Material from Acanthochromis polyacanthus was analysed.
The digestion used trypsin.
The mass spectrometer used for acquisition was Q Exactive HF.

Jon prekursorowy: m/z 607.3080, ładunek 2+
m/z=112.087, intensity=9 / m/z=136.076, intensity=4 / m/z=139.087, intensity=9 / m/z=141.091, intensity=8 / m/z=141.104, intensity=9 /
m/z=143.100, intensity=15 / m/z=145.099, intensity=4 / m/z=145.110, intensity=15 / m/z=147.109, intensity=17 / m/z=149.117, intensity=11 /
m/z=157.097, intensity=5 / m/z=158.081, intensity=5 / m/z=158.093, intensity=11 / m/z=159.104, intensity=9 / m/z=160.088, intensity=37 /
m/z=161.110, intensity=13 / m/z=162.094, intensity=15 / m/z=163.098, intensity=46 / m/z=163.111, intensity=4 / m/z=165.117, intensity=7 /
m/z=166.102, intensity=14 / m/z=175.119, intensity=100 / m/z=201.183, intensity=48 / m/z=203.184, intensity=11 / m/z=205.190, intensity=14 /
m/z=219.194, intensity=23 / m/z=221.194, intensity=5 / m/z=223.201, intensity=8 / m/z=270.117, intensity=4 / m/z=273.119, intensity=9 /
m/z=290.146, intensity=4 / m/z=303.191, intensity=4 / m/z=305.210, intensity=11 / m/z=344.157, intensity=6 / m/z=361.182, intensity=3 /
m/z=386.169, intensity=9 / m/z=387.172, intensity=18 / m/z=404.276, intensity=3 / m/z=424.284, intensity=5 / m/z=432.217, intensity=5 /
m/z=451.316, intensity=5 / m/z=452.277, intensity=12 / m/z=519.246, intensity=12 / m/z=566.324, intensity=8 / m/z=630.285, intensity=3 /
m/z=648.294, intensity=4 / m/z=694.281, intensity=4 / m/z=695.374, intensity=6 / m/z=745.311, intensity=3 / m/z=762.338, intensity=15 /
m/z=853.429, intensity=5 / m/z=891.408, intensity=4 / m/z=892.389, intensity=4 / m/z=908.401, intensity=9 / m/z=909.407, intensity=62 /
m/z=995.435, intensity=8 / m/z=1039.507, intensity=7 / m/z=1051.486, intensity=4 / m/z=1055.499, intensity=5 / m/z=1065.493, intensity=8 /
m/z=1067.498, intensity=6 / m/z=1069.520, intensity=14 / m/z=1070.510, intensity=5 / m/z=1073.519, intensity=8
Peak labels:
175.119  y1 +R
290.146  y2 +D
361.182  y3 +A
432.217  y4 +A
519.246  y5 +S
648.294  y6 +E
762.338  y7 +N
452.277  b1 +[iTRAQ8plex]-F
566.324  b2 +N
695.374  b3 +E
853.429  b5 +SA
1039.507  b7 +AD
158.093  y1-NH3
273.119  y2-NH3
344.157  y3-NH3
630.285  y6-H2O
745.311  y7-NH3
424.284  a1
112.087  imm. R-NH3
305.210  intact tag
Candidate: [iTRAQ8plex]-FNESAADR
ID confidence: 99%
Mods: an iTRAQ 8-plex tag on the N-terminus; Calculated mass: 1212.6042 Da; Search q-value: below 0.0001; Order not shown by the fragments: none